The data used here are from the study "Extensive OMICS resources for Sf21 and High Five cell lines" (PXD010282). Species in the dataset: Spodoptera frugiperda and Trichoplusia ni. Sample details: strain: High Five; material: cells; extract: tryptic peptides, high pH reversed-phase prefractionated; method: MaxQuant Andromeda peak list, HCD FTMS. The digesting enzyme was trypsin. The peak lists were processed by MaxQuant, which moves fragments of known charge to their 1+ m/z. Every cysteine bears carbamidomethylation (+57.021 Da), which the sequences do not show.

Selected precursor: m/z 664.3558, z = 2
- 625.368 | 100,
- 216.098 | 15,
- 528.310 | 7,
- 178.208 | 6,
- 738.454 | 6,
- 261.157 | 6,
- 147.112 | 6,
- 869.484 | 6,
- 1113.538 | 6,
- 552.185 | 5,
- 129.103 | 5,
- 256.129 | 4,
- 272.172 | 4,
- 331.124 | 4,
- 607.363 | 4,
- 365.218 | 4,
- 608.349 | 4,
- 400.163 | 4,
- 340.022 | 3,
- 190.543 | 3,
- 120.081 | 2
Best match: ATTGGAMLPPAVNK
How sure: high
Mods: none
Chemical formula: C57H98N16O18S
Error: +0.4 ppm
Matched intensity: 79%
From protein: Inner nuclear membrane protein Man1-like (LOC113500863, A0A7E5WA50)
Protein positions: 88-101
Order not shown by the fragments: A1-A6, P10-V12
Fragment matches:
- 129.103: y1-H2O
- 147.112: y1
- 216.098: int TGG
- 256.129: b3-H2O
- 261.157: y2
- 365.218: int PPAV
- 528.310: y5
- 608.349: y6-NH3
- 625.368: y6
- 738.454: y7
- 869.484: y8